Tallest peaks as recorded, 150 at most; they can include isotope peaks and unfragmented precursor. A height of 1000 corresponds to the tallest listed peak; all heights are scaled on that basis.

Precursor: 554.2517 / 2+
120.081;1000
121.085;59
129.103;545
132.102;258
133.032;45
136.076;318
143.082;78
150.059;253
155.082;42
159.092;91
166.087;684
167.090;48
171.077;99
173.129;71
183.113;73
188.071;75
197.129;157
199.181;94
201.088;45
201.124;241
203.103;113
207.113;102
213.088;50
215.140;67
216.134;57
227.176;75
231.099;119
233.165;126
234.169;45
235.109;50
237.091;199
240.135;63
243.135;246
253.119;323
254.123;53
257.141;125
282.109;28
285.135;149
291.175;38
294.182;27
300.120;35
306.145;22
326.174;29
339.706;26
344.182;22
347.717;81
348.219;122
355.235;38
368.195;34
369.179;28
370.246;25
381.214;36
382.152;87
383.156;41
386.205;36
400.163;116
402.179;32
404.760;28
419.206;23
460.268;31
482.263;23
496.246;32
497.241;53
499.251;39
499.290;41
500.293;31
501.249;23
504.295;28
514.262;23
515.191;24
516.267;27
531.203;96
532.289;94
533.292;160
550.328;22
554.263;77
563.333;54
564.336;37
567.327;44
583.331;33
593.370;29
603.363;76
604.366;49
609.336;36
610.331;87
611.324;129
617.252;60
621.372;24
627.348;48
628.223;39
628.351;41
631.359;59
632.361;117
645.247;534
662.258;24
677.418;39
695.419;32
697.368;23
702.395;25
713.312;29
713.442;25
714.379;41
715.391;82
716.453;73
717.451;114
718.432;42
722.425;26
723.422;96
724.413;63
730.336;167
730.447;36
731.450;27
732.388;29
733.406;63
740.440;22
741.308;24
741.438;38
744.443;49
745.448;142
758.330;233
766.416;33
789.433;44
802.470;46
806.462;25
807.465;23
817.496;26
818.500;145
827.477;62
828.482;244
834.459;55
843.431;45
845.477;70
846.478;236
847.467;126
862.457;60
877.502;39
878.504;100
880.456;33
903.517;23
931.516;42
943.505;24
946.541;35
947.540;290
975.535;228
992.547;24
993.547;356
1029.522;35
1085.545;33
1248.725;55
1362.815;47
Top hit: HFDMNIISM
Assignment confidence: 0.99
Alternative assignments: n/a
Modifications: none | Elemental formula: C48H74N12O14S2 | Mass error: -0.0 ppm | Backbone bonds with an ion: 7 of 8 | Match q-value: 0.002 | Organism: Homo sapiens | Neutral mass: 1106.489 Da
Assigned peaks:
* 150.059 = y1
* 237.091 = y2
* 285.135 = b2
* 400.163 = b3
* 531.203 = b4
* 645.247 = b5
* 758.330 = b6
* 382.152 = b3-18
* 628.223 = b5-17
* 741.308 = b6-17
* 257.141 = a2
* 617.252 = a5
* 730.336 = a6
* 120.081 = immonium F
* 121.085 = immonium F iso1
* 383.156 = b3-18 iso1

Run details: This sample is of Homo sapiens origin. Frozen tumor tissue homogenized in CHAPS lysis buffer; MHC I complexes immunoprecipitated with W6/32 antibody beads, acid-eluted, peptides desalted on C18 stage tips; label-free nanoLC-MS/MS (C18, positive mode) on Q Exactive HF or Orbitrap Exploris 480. Experimental condition: material: lung tumor tissue; clinical group: non-small cell lung carcinoma; extract: MHC class I immunoprecipitation (W6/32), eluted peptides. Measurement was carried out with no protease digestion.